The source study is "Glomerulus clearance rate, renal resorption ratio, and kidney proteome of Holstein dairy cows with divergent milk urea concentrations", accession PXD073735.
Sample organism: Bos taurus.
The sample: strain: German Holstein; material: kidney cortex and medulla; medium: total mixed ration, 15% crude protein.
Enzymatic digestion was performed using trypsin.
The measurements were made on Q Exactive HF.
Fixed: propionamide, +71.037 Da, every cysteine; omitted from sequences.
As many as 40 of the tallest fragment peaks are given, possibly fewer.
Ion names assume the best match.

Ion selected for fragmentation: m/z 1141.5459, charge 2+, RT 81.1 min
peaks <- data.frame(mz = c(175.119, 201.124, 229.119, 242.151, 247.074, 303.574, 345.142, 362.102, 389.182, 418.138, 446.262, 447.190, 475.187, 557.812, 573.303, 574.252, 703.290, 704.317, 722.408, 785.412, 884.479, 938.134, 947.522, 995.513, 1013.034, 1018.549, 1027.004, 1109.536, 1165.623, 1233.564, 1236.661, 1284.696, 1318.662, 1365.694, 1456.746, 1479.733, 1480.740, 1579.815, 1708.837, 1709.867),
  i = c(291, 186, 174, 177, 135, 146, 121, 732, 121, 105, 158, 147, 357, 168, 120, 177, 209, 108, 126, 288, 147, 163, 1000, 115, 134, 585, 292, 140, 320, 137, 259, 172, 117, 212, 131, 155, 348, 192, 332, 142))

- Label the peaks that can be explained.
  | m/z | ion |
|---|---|
| 446.262 | y4 |
| 722.408 | y6 |
| 947.522 | y8 |
| 1018.549 | y9 |
| 1165.623 | y10 |
| 1236.661 | y11 |
| 1365.694 | y12 |
| 1480.740 | y13 |
| 1579.815 | y14 |
| 1708.837 | y15 |
| 247.074 | b2 |
| 362.102 | b3 |
| 475.187 | b4 |
| 574.252 | b5 |
| 703.290 | b6 |
| 447.190 | a4 |
| 201.124 | internal DL-CO |
| 229.119 | internal DL |
| 389.182 | internal PQY |
| 573.303 | internal PQYLA |

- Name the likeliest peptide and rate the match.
  DMDLVEVN(deam)EAFAPQYLAVEK
P(correct): 0.98
Not ruled out: none